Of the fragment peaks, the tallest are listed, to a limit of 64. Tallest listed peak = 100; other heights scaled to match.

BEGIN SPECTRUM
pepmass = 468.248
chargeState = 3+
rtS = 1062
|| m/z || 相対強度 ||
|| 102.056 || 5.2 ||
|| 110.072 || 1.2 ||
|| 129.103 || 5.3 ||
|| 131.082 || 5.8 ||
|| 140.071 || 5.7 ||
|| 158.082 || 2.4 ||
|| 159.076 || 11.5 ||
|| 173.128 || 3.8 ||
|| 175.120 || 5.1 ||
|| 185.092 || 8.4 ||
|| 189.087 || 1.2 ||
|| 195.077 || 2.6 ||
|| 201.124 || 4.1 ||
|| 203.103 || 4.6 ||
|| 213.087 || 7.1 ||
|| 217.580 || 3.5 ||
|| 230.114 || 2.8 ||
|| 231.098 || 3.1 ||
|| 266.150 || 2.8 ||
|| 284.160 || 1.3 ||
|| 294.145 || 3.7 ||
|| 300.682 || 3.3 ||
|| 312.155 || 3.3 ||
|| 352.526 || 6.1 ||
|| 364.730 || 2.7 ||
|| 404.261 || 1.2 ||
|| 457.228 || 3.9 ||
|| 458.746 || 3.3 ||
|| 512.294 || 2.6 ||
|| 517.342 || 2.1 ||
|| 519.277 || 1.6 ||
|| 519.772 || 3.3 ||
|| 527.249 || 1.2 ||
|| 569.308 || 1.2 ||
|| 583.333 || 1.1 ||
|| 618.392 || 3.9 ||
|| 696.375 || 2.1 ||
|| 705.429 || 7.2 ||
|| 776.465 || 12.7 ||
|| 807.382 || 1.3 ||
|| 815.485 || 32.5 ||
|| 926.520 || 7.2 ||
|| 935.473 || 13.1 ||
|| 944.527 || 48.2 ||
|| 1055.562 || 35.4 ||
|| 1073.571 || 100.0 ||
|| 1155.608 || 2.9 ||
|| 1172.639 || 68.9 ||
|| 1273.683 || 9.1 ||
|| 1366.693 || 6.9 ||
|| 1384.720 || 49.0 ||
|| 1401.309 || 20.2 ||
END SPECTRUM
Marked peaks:
175.120: y(1) +R
300.682: y(5) 2+
364.730: y(6) 2+ +K
815.485: y(7) +S
944.527: y(8) +E
1073.571: y(9) +E
1172.639: y(10) +V
1273.683: y(11) +T
231.098: b(2) +ET
512.294: y(4)-NH3
583.333: y(5)-NH3
926.520: y(8)-H2O
1055.562: y(9)-H2O
1155.608: y(10)-NH3
213.087: b(2)-H2O
312.155: b(3)-H2O
102.056: a(1)
203.103: a(2)
173.128: internal TV-CO
201.124: internal TV
Proposed peptide: ETVEESKAPRTR
Match confidence: 0.99
Modified residues: none
Matched intensity: 64%
Taxon: Homo sapiens
Neutral mass: 1401.722 Da
Stretches of unproven order: A8-T11

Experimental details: The sample analysed here came from Homo sapiens. Conditions of this sample: extract: MHC class I immunoprecipitated peptides. Sample preparation did not include digestion with a protease. Instrument | orbitrap.